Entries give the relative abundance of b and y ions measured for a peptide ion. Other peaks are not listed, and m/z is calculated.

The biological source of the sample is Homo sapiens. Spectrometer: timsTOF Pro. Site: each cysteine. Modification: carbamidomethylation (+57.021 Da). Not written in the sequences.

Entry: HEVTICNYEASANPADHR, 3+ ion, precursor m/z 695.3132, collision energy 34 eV
pk 267.109 58 [b2]
pk 298.151 67 [y5++]
pk 312.178 99 [y2]
pk 366.177 13 [b3]
pk 390.691 23 [y7++]
pk 427.205 17 [y3]
pk 434.207 54 [y8++]
pk 467.225 50 [b4]
pk 469.726 75 [y9++]
pk 498.242 29 [y4]
pk 509.227 64 [b8++]
pk 534.247 15 [y10++]
pk 573.748 28 [b9++]
pk 580.309 62 [b5]
pk 595.295 100 [y5]
pk 609.266 26 [b10++]
pk 652.782 34 [b11++]
pk 709.338 69 [y6]
pk 740.340 32 [b6]
pk 745.322 26 [b13++]
pk 780.375 26 [y7]
pk 809.357 36 [y14++]
pk 854.383 50 [b7]
pk 867.407 21 [y8]
pk 909.415 29 [y16++]
pk 938.444 62 [y9]
pk 973.937 19 [y17++]
pk 1017.446 29 [b8]
pk 1067.486 31 [y10]
pk 1146.488 26 [b9]
pk 1230.550 15 [y11]
pk 1304.558 15 [b11]
pk 1489.638 19 [b13]

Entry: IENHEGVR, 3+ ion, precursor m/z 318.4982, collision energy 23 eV
pk 274.187 15 [y2]
pk 299.159 40 [y5++]
pk 331.209 65 [y3]
pk 356.180 22 [y6++]
pk 460.251 100 [y4]
pk 597.310 8 [y5]
pk 711.353 5 [y6]

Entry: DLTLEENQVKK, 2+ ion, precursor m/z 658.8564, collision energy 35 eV
pk 229.118 26 [b2]
pk 275.208 35 [y2]
pk 330.166 66 [b3]
pk 374.276 18 [y3]
pk 443.250 31 [b4]
pk 502.335 23 [y4]
pk 572.293 23 [b5]
pk 616.378 51 [y5]
pk 701.335 25 [b6]
pk 745.420 86 [y6]
pk 815.378 22 [b7]
pk 874.463 100 [y7]
pk 943.437 29 [b8]
pk 987.547 73 [y8]
pk 1088.595 31 [y9]

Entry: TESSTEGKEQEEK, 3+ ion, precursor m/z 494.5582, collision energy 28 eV
pk 231.098 90 [b2]
pk 276.155 44 [y2]
pk 405.162 97 [b4]
pk 582.773 44 [y10++]
pk 626.289 61 [y11++]
pk 662.299 100 [y5]
pk 690.810 71 [y12++]
pk 847.416 76 [y7]
pk 976.458 18 [y8]